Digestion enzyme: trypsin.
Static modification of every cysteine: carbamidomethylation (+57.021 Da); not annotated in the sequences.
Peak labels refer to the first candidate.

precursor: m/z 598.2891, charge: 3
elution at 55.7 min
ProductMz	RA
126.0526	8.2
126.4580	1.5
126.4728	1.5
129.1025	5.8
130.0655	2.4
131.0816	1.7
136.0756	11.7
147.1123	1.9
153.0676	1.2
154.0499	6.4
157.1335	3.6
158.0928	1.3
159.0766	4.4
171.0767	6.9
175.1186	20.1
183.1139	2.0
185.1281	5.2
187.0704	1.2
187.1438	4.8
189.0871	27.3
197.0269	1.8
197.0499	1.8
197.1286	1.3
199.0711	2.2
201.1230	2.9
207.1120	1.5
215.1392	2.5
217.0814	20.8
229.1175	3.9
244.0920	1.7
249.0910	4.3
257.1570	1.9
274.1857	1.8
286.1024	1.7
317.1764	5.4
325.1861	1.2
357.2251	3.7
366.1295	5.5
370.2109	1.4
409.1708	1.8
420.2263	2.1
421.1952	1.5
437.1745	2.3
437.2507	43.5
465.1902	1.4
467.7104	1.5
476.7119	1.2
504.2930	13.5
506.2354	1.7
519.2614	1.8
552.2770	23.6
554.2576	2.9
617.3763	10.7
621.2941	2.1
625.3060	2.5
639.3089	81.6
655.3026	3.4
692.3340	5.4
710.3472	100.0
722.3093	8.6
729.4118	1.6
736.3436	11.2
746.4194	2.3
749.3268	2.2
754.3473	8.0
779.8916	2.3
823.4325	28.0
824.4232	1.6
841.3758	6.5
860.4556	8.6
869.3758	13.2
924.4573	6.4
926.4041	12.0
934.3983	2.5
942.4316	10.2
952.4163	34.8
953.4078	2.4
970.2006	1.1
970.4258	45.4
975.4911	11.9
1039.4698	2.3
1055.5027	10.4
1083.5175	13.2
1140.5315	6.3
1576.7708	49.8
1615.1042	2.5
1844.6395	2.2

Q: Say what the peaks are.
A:
internal AS-CO	131.0816
imm Y	136.0756
internal LA-CO	157.1335
y1-NH3+	158.0928
internal AS	159.0766
y1+	175.1186
internal LA	185.1281
internal TL-CO	187.1438
a2+	189.0871
internal TL-H2O	197.1286
b2-H2O+	199.0711
internal TL	215.1392
b2+	217.0814
y2-NH3+	257.1570
y2+	274.1857
b3-H2O+	286.1024
internal SDY	366.1295
y3-NH3+	420.2263
y3+	437.2507
b8-H2O++	476.7119
internal SFRD	506.2354
y4+	552.2770
b11++	621.2941
y5+	639.3089
y6-H2O+	692.3340
y6+	710.3472
b6+	722.3093
y13-H2O++	779.8916
y7+	823.4325
b7+	869.3758
a8+	942.4316
b8-H2O+	952.4163
b8-NH3+	953.4078
b8+	970.4258
b9+	1083.5175
y13+	1576.7708

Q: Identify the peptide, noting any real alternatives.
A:
* SESFRDFTLASDYVR	99%

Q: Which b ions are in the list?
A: b2, b6, b7, b8, b9 and b11.

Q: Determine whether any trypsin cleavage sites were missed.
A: n = 1; after R5.

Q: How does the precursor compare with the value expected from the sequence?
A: Calculated m/z: 598.2882; error: +1.5 ppm.

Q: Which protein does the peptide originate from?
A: Beige protein homolog 1 (SMACR_01350, A0A8S8ZYA7), residues 1198 to 1212.